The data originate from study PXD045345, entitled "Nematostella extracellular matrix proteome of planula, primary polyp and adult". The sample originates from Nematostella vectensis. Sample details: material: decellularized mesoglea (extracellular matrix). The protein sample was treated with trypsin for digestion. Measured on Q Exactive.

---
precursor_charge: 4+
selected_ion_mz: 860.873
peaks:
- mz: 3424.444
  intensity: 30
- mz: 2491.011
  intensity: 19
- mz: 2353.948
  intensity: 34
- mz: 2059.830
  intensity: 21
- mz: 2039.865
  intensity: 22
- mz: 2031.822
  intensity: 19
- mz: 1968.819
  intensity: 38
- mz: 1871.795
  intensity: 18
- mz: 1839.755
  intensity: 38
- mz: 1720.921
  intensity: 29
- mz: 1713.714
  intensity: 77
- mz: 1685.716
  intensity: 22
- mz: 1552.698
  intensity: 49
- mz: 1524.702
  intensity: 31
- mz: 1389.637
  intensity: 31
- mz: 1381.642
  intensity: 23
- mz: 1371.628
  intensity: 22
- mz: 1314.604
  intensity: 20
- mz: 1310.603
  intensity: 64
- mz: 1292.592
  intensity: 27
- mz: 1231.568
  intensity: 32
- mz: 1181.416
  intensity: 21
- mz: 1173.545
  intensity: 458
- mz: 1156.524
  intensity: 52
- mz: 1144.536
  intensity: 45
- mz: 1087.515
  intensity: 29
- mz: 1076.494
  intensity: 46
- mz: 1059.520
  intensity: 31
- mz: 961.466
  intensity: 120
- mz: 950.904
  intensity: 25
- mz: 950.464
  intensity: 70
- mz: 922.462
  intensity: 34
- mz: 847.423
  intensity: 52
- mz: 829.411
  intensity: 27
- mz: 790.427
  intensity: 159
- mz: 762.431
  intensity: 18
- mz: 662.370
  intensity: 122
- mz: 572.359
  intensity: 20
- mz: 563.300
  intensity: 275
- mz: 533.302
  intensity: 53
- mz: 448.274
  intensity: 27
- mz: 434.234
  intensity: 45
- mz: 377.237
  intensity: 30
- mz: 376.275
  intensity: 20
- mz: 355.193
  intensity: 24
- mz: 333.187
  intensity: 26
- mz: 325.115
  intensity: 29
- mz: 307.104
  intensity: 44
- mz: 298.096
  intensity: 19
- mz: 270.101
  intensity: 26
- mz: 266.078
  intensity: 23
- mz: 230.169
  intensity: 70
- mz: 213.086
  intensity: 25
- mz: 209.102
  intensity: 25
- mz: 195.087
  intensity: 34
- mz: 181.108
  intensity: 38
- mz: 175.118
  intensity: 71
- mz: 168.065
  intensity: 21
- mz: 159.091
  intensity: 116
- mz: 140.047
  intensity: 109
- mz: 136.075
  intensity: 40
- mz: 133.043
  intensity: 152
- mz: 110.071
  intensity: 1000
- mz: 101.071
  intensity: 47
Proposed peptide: unidentified
Measured neutral mass: 3439.463 Da